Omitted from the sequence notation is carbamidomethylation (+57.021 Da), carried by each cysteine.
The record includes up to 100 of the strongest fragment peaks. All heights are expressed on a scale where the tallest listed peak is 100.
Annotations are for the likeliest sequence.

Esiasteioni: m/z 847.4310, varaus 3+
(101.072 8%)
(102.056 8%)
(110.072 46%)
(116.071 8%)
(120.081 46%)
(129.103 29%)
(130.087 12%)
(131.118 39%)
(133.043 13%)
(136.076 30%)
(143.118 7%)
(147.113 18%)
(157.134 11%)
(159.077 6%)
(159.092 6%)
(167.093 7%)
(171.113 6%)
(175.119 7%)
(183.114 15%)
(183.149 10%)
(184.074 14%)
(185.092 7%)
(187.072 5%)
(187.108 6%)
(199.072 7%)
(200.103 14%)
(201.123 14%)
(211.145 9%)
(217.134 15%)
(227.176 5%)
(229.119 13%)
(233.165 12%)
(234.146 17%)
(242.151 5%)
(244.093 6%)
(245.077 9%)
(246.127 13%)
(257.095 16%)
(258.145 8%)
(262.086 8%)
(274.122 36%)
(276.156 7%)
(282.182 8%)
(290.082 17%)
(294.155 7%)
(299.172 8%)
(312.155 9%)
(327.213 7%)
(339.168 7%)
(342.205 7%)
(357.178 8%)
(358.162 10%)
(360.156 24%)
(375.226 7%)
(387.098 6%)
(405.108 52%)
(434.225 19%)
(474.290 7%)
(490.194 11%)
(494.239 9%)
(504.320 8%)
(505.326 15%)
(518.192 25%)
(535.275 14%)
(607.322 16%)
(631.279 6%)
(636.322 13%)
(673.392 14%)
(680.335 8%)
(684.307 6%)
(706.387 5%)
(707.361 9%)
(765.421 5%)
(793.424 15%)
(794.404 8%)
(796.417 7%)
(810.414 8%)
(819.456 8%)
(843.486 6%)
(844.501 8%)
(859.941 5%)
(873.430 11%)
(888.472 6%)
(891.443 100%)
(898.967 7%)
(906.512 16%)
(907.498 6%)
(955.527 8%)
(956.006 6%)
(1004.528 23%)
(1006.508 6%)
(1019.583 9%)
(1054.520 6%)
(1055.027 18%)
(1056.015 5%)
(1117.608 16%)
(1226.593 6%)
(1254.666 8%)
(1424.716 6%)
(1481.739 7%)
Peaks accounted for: y1 = 147.113; y2 = 234.146; y4 = 434.225; y5 = 535.275; y6 = 636.322; y7 = 707.361; y8 = 794.404; y9 = 891.443; y10 = 1004.528; y11 = 1117.608; y12 = 1254.666; y17++ = 898.967; y18++ = 955.527; b2 = 274.122; b4 = 518.192; b5 = 631.279; y1-H2O = 129.103; y1-NH3 = 130.087; y9-H2O = 873.430; a2 = 246.127; a4 = 490.194; internal DIL = 342.205; internal LDQ = 357.178; internal EDI = 358.162; internal CED-H2O = 387.098; internal CED = 405.108; internal LDQH = 494.239; imm(Q) = 101.072; imm(E) = 102.056; imm(H) = 110.072; imm(C(cam)) = 133.043
ID: ICEDILSVLDQHLIPSATTGE(me)SK
Match probability: 90%
Modified residues: methylation on E21
Chemical formula: C109H182N28O39S
Calculated mass: 2539.2840 Da
Matched intensity: 44%
From protein: 14-3-3 family protein 7 (nfh-2, Q7RVK6)
Location: 95-117
Species: Neurospora crassa
Order taken from the database: I1-C2, E3-D4, S7-Q11, G20-E21

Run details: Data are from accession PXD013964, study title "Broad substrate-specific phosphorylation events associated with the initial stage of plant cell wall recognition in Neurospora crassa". Sample species: Neurospora crassa. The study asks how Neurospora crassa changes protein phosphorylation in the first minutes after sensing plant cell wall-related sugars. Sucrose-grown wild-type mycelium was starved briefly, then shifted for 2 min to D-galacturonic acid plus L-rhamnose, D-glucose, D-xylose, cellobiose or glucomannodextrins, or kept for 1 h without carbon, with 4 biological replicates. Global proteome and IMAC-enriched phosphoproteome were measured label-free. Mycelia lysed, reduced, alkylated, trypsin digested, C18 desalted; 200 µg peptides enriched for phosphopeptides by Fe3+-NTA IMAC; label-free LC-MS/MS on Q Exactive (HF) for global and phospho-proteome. Sample details: strain: FGSC 2489; genotype: wild type; medium: Vogel's salts, pre-grown on 2% sucrose; treatment: D-galacturonic acid + L-rhamnose; dose: 1 mM each; time: 2 minute. Cleavage enzyme: trypsin.